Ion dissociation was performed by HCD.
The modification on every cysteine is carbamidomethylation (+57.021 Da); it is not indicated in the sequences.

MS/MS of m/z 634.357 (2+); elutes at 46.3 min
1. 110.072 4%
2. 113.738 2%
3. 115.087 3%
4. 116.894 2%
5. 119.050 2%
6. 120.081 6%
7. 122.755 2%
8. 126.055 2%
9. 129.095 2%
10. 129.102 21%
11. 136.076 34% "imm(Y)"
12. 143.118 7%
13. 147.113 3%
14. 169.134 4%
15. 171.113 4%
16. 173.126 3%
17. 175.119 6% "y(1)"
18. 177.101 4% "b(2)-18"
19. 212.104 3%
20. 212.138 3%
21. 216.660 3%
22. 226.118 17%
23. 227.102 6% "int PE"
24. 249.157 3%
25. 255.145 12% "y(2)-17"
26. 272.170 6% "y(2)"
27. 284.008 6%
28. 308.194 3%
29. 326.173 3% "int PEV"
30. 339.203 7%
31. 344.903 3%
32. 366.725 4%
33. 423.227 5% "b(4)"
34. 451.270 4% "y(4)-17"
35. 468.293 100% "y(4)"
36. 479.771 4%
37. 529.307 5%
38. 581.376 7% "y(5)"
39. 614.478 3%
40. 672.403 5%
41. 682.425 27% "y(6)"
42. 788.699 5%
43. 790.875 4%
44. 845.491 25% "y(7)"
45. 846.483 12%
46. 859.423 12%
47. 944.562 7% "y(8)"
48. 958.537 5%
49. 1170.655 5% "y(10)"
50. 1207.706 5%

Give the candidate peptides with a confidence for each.
PPEVYTIPVPR (near certain, 99%)

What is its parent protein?
SH2 domain-containing protein 2A (SH2D2A, Q9NP31), residues 256 to 266.

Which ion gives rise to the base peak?
For m/z 468.293, the assignment is y(4): the last 4 residues (PVPR), charge 1+.

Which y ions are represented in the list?
y1, y2, y4, y5, y6, y7, y8 and y10.